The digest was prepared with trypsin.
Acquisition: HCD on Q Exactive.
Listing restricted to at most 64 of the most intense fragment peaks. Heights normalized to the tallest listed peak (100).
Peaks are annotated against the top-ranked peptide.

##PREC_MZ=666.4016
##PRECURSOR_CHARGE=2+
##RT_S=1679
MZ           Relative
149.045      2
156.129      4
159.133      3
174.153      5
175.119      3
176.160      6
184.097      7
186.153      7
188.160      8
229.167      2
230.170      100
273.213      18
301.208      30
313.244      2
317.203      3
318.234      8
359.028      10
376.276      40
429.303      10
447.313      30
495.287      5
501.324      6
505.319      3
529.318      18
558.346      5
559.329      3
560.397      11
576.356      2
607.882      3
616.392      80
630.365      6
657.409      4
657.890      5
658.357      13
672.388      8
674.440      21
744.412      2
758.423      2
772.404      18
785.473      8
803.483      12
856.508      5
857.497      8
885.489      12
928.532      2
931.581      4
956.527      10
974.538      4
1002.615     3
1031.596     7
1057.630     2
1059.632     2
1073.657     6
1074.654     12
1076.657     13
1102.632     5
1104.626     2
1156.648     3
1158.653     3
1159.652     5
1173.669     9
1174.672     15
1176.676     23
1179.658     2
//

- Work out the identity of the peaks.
  intact tag 230.170
a1 273.213
b1 301.208
y1 376.276
y2-H2O 429.303
y2 447.313
a2 501.324
b2 529.318
y3 560.397
a3 630.365
y4-NH3 657.409
p-NH3++ 657.890
b3 658.357
y4 674.440
a4 744.412
b4 772.404
y5-H2O 785.473
y5 803.483
a5 857.497
b5 885.489
a6 928.532
b6 956.527
y6 1031.596

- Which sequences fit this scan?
  [TMT6plex]-AK[Succinyl]ENLAK[TMT6plex], fairly high

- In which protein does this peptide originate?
  Myosin-1 (Myh1, Q5SX40), residues 866 to 872.

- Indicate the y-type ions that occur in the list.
  y1, y2, y3, y4, y5 and y6.